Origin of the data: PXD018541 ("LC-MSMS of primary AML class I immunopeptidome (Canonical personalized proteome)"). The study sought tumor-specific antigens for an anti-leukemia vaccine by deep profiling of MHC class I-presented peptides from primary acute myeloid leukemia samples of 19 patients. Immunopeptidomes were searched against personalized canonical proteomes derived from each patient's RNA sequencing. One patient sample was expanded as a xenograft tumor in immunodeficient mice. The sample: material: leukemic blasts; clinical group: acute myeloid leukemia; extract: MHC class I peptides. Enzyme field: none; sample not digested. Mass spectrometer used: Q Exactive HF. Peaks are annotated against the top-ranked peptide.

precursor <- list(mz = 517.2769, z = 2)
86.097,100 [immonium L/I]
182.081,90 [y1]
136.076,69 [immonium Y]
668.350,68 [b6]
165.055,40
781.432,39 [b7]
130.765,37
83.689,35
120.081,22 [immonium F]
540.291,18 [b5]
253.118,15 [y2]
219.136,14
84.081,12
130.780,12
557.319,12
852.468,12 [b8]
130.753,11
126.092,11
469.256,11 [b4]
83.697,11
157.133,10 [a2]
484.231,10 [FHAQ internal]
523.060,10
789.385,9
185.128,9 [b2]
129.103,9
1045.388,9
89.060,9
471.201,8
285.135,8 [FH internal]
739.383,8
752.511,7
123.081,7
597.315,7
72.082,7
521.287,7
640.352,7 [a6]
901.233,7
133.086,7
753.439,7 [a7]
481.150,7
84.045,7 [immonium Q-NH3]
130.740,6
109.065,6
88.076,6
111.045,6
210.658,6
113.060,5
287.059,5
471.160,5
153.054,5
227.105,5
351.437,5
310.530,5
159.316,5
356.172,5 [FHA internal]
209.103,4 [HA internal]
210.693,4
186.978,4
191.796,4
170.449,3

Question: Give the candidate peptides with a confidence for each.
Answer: ALFHAQLAY - 99%

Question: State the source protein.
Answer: Serine/threonine-protein phosphatase 2A 56 kDa regulatory subunit alpha isoform (PPP2R5A, Q15172), residues 286 to 294.

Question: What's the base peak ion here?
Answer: m/z 86.097 represents immonium L/I, namely the immonium ion of leucine or isoleucine.

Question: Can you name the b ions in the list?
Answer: b2, b4, b5, b6, b7 and b8.